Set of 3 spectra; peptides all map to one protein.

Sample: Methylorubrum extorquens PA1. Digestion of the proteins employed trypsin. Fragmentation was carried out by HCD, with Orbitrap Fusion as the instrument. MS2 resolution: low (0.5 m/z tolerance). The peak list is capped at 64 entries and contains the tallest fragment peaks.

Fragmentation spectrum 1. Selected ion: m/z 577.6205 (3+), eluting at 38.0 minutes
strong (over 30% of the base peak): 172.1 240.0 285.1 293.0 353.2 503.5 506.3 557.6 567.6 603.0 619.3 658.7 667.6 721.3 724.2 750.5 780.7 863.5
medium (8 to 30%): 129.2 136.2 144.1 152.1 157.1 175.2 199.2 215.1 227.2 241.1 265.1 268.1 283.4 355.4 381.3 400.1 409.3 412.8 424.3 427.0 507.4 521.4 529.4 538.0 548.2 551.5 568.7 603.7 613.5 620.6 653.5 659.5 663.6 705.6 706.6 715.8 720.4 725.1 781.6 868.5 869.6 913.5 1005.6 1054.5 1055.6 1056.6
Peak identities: 175.2: y1, 721.3: y6, 868.5: y7, 1005.6: y8, 503.5: y8²⁺, 567.6: y10²⁺, 667.6: y12²⁺, 724.2: y13²⁺, 780.7: y14²⁺, 172.1: b1, 285.1: b2, 863.5: b8, 144.1: a1, 157.1: y1-H2O or y2²⁺, 381.3: b3-NH3 or y3-H2O, 603.0: y11²⁺ or b11²⁺
Top hit: [Carbamyl]-QLLEAGAHFGHQSHR
Est. probability: 0.90
Competing matches: n/a

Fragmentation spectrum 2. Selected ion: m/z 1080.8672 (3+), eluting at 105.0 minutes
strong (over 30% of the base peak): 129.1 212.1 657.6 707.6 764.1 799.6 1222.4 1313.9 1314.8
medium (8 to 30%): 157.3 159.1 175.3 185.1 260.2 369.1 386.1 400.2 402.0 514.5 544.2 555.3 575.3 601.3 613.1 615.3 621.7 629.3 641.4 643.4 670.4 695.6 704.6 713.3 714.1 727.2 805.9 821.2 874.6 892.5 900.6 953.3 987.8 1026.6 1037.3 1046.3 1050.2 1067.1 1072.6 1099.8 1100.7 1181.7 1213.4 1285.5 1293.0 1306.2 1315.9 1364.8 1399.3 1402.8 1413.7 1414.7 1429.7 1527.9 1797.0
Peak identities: 260.2: y2, 402.0: y7²⁺, 1313.9: y12, 657.6: y12²⁺, 1314.8: y22²⁺, 157.3: b1, 386.1: b3, 514.5: b5, 1285.5: b10, 643.4: b10²⁺, 1413.7: b11, 707.6: b11²⁺, 764.1: b12²⁺, 900.6: b15²⁺, 129.1: a1 or y1-H2O, 799.6: b13²⁺ or b7, 159.1: imm(W), 1414.7: b11+i
Top hit: [Carbamyl]-LNDAGVWHYWQIAAMQPEDVAKLDADLK
Est. probability: 0.85
Competing matches: n/a

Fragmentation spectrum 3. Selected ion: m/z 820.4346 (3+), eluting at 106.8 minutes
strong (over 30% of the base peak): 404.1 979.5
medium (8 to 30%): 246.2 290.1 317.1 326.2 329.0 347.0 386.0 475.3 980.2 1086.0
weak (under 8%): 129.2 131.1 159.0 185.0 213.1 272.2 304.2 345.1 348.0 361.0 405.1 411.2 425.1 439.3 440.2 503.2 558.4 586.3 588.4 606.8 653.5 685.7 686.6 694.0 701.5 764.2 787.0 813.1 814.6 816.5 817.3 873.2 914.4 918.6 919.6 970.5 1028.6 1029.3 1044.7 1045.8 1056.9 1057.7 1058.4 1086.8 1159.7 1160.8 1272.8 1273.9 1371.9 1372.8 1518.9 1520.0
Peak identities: 701.5: y6, 1044.7: y9, 1159.7: y10, 1272.8: y11, 1371.9: y12, 686.6: y12²⁺, 1518.9: y13, 873.2: y15²⁺, 979.5: y17²⁺, 1028.6: y18²⁺, 1086.0: y20²⁺, 159.0: b1, 290.1: b2, 347.0: b3, 404.1: b4, 503.2: b5, 329.0: b3-H2O, 386.0: b4-H2O, 475.3: a5, 405.1: b4+i, 1045.8: y9+i, 1273.9: y11+i, 1520.0: y13+i
Top hit: [Carbamyl]-DMGGVPDLLFVIDTNKEQLAIK
Est. probability: 0.85
Competing matches: n/a

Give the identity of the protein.
Small ribosomal subunit protein uS2 (rpsB, A9W4G3).

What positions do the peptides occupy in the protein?
QLLEAGAHFGHQSHR (9-23), DMGGVPDLLFVIDTNKEQLAIK (153-174), LNDAGVWHYWQIAAMQPEDVAKLDADLK (305-332).

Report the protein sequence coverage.
65 of 355 residues (18%).